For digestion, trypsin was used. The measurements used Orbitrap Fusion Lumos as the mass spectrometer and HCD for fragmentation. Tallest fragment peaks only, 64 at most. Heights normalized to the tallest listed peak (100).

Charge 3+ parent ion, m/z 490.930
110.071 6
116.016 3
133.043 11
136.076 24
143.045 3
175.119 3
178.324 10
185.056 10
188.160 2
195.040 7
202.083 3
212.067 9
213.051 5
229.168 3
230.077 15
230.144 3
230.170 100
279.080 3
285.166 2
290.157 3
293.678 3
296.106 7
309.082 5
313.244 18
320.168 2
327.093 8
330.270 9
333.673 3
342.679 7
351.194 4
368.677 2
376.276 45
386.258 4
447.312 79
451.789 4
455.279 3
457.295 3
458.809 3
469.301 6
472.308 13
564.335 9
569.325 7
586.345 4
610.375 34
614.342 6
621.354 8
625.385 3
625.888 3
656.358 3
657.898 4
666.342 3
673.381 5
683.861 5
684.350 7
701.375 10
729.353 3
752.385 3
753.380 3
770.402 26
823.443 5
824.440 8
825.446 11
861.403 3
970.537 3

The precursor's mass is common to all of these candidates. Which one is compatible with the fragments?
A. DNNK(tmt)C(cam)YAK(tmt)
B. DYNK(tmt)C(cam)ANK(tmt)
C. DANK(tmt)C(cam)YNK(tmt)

Selected: A, DNNK(tmt)C(cam)YAK(tmt).

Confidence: 99%
Annotation:
| m/z | ion |
|---|---|
| 133.043 | immonium C(cam) |
| 136.076 | immonium Y |
| 202.083 | a2 |
| 212.067 | b2-H2O |
| 213.051 | b2-NH3 |
| 230.077 | b2 |
| 230.170 | cleaved tag |
| 327.093 | b3-NH3 |
| 342.679 | b4-NH3 2+ |
| 351.194 | b4 2+ |
| 376.276 | y1 |
| 447.312 | y2 |
| 472.308 | NK(tmt) internal |
| 564.335 | y5 2+ |
| 610.375 | y3 |
| 621.354 | y6 2+ |
| 673.381 | a4 |
| 684.350 | b4-NH3 |
| 701.375 | b4 |
| 753.380 | y4-NH3 |
| 770.402 | y4 |
| 861.403 | b5 |